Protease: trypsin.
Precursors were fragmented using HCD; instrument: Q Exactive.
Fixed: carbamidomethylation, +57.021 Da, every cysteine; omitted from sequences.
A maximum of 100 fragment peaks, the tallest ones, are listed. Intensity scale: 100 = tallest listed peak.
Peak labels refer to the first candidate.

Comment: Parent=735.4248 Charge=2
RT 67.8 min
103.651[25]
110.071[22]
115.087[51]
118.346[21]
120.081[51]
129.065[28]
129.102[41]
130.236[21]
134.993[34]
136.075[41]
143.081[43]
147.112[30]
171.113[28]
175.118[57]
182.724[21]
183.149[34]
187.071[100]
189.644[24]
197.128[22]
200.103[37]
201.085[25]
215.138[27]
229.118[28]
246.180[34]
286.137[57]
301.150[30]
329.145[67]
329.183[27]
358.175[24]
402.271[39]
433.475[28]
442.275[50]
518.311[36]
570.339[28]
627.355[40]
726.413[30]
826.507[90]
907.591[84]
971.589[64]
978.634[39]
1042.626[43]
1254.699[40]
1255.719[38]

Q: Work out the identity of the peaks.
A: 147.11: y1 +K | 246.18: y2 +V | 402.27: y4 +GV | 971.59: y9 | 1042.63: y10 +A | 143.08: b2 +AA | 200.10: b3 +G | 329.15: b4 +E | 129.10: y1-H2O | 907.59: y9-CH4SO | 978.63: y10-CH4SO | 627.36: y12-NH3^2+ | 115.09: a2 | 301.15: a4 | 726.41: precursor-H2O^2+ | 286.14: internal GEV

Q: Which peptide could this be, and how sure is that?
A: AAGEVAPLM(ox)LVGVVK
Reliability: confident